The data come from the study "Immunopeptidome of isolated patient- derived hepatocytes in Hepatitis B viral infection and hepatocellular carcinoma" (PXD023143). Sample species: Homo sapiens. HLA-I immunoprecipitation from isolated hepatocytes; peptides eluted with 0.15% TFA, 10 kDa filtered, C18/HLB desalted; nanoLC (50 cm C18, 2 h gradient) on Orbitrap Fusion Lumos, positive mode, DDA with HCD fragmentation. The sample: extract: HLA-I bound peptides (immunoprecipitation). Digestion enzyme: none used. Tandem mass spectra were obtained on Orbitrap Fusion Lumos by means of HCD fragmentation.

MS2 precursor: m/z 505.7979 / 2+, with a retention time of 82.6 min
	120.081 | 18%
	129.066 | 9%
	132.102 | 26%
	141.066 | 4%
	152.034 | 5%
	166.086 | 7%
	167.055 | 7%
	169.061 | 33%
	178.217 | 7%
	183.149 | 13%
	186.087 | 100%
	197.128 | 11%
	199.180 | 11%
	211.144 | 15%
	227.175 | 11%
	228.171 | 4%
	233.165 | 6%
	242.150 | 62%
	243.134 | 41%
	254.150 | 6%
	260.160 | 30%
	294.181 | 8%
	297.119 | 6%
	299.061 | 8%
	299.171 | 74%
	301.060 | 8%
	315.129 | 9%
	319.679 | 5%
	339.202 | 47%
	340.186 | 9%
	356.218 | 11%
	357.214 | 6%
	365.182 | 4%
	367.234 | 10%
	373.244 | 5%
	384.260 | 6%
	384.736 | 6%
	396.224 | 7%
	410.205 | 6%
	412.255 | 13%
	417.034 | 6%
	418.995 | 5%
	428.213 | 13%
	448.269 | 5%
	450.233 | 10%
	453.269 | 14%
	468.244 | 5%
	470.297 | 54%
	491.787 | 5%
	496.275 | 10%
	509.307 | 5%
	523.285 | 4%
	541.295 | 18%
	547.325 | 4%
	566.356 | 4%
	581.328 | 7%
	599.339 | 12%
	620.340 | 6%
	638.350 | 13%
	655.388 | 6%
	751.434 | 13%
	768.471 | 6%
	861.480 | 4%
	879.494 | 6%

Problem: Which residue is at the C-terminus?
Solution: Leucine or isoleucine [L/I].

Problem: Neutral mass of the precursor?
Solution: 1009.581 Da [(m/z − 1.00728) × 2].

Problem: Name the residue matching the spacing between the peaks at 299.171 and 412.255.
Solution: A residue mass of 113.084, that of leucine or isoleucine (L/I), matches the observed gap of 113.084.

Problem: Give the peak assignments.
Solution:
186.087	b2
299.171	b3
242.150	y2-H2O
470.297	y4
339.202	int PLQ
243.134	y2-NH3
169.061	b2-NH3
260.160	y2
132.102	y1
541.295	b5
211.144	int PL
453.269	y4-NH3
412.255	b4
638.350	b6
751.434	b7
183.149	int PL-CO
599.339	y5
356.218	y3-NH3
199.180	int LI-CO
227.175	int LI
340.186	int IEP
581.328	y5-H2O
620.340	b6-H2O
879.494	b8
384.260	a4
468.244	int EPLQ
373.244	y3
523.285	b5-H2O
861.480	b8-H2O

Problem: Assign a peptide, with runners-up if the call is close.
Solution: GQLIEPLQI, 99%